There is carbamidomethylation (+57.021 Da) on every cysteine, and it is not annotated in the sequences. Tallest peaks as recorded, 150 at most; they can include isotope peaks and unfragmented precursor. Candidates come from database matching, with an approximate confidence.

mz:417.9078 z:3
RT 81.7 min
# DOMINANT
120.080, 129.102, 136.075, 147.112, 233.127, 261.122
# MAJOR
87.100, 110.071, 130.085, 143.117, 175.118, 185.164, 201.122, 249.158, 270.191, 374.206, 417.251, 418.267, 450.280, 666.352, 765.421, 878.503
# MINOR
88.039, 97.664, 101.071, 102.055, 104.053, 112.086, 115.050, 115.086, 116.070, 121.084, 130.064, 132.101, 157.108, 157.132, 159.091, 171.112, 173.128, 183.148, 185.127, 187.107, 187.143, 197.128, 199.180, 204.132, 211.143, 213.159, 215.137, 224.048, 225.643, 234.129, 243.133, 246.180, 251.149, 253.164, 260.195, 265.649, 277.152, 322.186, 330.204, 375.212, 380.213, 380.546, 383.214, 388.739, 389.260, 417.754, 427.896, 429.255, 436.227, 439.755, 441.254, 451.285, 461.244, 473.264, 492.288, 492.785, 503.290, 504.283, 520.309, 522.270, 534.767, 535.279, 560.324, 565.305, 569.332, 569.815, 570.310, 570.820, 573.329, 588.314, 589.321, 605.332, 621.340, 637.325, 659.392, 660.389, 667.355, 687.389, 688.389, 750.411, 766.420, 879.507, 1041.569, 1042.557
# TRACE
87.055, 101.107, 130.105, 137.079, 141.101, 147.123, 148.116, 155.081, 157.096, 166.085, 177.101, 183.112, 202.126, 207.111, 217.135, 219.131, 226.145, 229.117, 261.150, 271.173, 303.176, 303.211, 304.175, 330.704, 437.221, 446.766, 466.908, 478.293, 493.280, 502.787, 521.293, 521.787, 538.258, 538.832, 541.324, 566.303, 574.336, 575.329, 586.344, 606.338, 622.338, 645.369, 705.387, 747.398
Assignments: 147.11 y1 +K, 303.21 y2 +R, 450.28 y3 +F, 225.64 y3²⁺, 565.31 y4 +D, 666.35 y5 +T, 765.42 y6 +V, 383.21 y6²⁺, 878.50 y7 +L, 439.76 y7²⁺, 1041.57 y8 +Y, 569.82 y9²⁺ +P, 380.21 y9³⁺, 211.14 b2 +IP, 374.21 b3 +Y, 129.10 y1-H2O, 130.09 y1-NH3, 183.15 a2, 88.04 immonium D, 101.11 immonium K, 112.09 immonium R-NH3, 120.08 immonium F, 136.08 immonium Y, 121.08 immonium F iso1, 130.11 y1-H2O iso1, 137.08 immonium Y iso1, 148.12 y1 iso1, 226.15 y3²⁺ iso1, 375.21 b3 iso1, 380.55 y9³⁺ iso1, 451.29 y3 iso1, 566.30 y4 iso1, 667.36 y5 iso1, 766.42 y6 iso1, 879.51 y7 iso1
Call: IPYLVTDFRK
Conf.: 99%
Modifications: none; Elemental formula: C60H94N14O15; Precursor error: -0.6 ppm; Intensity explained: 40%; Bond coverage: 9 of 9; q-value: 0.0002; Precursor neutral mass: 1250.702 Da; Residues whose order the peaks leave open: none

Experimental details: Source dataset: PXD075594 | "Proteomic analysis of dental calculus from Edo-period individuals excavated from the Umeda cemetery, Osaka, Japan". Enzymatic digestion was performed using trypsin. Precursors were fragmented using HCD; instrument: Q Exactive Plus.